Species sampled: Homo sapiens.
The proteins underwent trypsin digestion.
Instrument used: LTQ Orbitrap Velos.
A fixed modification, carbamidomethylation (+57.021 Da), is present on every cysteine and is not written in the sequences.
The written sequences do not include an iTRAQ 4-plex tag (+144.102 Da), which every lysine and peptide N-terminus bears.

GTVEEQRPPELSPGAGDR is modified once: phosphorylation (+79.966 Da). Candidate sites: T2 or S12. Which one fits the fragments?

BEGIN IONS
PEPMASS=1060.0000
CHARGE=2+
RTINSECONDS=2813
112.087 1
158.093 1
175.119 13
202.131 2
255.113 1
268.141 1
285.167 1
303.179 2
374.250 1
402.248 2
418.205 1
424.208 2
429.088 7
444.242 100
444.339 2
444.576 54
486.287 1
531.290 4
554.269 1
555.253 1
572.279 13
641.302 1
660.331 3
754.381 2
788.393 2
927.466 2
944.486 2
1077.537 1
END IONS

The evidence from b2 at 303.179, b4 at 531.290 and b5 at 660.331 fits S12 and not T2. Assigned site S12: GTVEEQRPPELS[+79.9663]PGAGDR.

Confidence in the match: 99%
Interpreted peaks: [(175.119, "y1"), (418.205, "y4"), (572.279, "y6"), (202.131, "b1"), (303.179, "b2"), (402.248, "b3"), (531.290, "b4"), (660.331, "b5"), (788.393, "b6"), (944.486, "b7"), (158.093, "y1-NH3"), (554.269, "y6-H2O"), (555.253, "y6-NH3"), (641.302, "y7-H3PO4"), (754.381, "y8-H3PO4"), (1077.537, "y11-H3PO4"), (285.167, "b2-H2O"), (927.466, "b7-NH3"), (374.250, "a3"), (112.087, "imm R-NH3")]